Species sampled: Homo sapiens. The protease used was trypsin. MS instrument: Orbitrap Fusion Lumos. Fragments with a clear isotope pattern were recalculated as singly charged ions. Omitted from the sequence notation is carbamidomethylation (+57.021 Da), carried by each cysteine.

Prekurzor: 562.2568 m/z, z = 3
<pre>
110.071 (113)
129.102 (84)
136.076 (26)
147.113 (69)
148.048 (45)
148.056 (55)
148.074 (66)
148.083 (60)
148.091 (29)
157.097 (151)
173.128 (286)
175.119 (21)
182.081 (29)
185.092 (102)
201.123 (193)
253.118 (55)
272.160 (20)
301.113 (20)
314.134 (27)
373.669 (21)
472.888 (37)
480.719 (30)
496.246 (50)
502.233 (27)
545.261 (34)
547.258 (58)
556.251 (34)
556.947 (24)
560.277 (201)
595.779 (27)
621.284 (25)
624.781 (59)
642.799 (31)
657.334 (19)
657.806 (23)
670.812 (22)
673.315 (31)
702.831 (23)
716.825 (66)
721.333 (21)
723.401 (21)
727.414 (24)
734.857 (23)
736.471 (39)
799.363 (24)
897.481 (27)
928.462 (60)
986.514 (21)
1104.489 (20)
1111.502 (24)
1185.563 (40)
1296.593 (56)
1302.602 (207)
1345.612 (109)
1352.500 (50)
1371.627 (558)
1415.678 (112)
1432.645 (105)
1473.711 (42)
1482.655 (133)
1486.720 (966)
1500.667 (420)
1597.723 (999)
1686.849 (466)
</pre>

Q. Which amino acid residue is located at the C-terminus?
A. Tyrosine, written Y.

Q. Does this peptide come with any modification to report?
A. No, there is none to report.

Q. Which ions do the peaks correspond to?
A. 182.08 = y1 +Y | 253.12 = y2 +A | 560.28 = y5 +GLH | 657.33 = y6 +P | 928.46 = y8 +DR | 1185.56 = y10 +QE | 657.81 = y11(2+) +E | 1371.63 = y12 +G | 1500.67 = y13 +E | 1597.72 = y14 +P | 799.36 = y14(2+) | 185.09 = b2 +SP | 314.13 = b3 +E | 1432.65 = b13 | 716.83 = b13(2+) | 1296.59 = y11-H2O | 1482.66 = y13-H2O | 157.10 = a2 | 556.25 = p-H2O(3+) | 110.07 = immonium H | 136.08 = immonium Y

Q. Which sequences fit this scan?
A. SPEGEQEDRPGLHAY
Certainty: 0.99
Other contenders: none found

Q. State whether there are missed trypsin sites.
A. No, none.

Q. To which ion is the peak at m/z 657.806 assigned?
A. For m/z 657.806, the assignment is y11(2+): the last 11 residues (EQEDRPGLHAY), charge 2+.